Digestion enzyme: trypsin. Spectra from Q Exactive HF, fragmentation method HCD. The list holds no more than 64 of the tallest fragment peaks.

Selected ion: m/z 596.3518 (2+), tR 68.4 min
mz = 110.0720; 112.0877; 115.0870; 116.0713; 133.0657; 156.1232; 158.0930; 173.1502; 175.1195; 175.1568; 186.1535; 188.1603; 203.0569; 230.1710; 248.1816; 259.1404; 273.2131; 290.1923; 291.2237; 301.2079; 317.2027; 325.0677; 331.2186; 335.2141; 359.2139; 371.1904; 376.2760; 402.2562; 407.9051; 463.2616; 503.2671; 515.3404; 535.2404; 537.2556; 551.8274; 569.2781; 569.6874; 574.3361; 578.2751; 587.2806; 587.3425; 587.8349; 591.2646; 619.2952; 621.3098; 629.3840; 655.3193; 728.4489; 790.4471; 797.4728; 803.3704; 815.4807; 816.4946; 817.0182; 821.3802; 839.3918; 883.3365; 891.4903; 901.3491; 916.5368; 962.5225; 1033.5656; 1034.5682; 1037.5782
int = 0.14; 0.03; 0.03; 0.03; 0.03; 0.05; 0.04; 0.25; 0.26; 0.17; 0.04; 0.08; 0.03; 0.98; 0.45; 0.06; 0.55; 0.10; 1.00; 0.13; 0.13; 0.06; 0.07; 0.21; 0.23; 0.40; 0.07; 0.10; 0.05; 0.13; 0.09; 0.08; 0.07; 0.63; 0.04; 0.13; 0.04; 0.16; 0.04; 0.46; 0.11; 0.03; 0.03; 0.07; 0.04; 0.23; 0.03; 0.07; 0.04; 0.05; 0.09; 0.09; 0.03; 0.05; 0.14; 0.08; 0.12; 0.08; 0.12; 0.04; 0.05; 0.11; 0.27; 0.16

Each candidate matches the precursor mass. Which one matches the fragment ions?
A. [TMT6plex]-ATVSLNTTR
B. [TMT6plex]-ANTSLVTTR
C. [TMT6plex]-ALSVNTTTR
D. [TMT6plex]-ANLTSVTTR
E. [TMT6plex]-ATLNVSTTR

Answer: E
Totals of matched b and y ions: 7 for A, 5 for B, 5 for C, 6 for D and 10 for E.

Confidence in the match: 99%
Interpreted peaks: 112.0877 (immonium R-NH3), 158.0930 (y1-NH3), 175.1195 (y1), 230.1710 (whole tag), 259.1404 (y2-NH3), 273.2131 (a1), 301.2079 (b1), 402.2562 (b2), 515.3404 (b3), 587.3425 (prec-H2O^2+), 587.8349 (prec-NH3^2+), 629.3840 (b4), 728.4489 (b5), 790.4471 (y7), 797.4728 (b6-H2O), 815.4807 (b6), 891.4903 (y8), 916.5368 (b7)